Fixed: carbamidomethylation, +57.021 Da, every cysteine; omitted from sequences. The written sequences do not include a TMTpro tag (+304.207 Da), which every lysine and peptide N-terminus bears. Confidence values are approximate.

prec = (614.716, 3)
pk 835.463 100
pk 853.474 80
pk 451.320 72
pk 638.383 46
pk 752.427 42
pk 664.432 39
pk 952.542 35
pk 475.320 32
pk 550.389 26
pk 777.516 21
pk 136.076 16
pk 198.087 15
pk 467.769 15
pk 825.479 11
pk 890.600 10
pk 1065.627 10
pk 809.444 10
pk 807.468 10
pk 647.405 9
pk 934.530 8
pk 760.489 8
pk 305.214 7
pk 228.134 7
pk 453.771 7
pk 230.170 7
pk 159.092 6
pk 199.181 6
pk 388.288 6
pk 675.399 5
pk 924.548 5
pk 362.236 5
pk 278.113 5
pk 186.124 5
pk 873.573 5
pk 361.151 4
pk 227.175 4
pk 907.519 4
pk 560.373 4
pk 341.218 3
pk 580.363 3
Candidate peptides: {"GLYNTVILNVK": 0.99}
Modifications: only the fixed ones | Elemental formula: C73[13C]14H146N16[15N]4O22 | Explained intensity: 86% | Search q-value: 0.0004 | Source protein: Laminin subunit alpha-2 (LAMA2, A0A9F5ICV6) | Protein positions: 1624-1634 | Observed mass: 1841.126 Da | Residues the ladder does not order: none
Peak identities:
imm. Y 136.076
int. IL-28 199.181
int. IL 227.175
int. LN 228.134
int. YN 278.113
cleaved tag 305.214
int. ILN 341.218
b1 362.236
y1 451.320
b2 475.320
y2 550.389
b3 638.383
y3-17 647.405
y3 664.432
b4 752.427
y4-17 760.489
y4 777.516
a5 825.479
b5-18 835.463
b5 853.474
y5-17 873.573
y5 890.600
a6 924.548
b6-18 934.530
b6 952.542
b7 1065.627

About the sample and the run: The biological source of the sample is Python bivittatus. Experimental condition: material: heart ventricle tissue; mixed: pooled feeding timepoints (TMT multiplex). Protease used: trypsin. Instrument used: Q Exactive HF-X. These are deconvoluted peaks, so an ion of higher charge, the precursor included, can appear at its 1+ m/z.